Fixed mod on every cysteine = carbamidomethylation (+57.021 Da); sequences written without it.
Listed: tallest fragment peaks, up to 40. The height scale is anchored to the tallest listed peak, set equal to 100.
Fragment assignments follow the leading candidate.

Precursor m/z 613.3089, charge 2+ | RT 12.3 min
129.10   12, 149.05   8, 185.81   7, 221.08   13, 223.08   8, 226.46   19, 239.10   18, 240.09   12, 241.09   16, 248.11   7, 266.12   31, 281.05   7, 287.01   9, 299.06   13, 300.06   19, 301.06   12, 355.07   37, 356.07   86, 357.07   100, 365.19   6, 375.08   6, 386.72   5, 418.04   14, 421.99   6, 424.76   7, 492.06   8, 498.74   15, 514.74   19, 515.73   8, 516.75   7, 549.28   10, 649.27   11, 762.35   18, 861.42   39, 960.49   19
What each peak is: y6 (649.27) | y7 (762.35) | y8 (861.42) | y9 (960.49) | y10++ (549.28) | b3 (266.12) | b4 (365.19) | b3-H2O (248.11)
Rank 1: GAHVVLCGAGER (0.90)
Molecular formula: C50H84N18O16S
Monoisotopic mass: 1224.6033 Da
Precursor mass error: -0.1 ppm
Intensity explained: 22%
Observed mass: 1224.603 Da
Residues whose order the peaks leave open: G1-A2, C7-R12

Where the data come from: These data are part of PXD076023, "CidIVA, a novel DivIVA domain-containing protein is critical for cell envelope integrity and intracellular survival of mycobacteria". Recorded for this sample: organism: Mycobacterium smegmatis; material: cell lysate immunoprecipitate; treatment: anti-FLAG pull-down; time: 12 h growth. The sample was digested using trypsin. Instrument: orbitrap, HCD.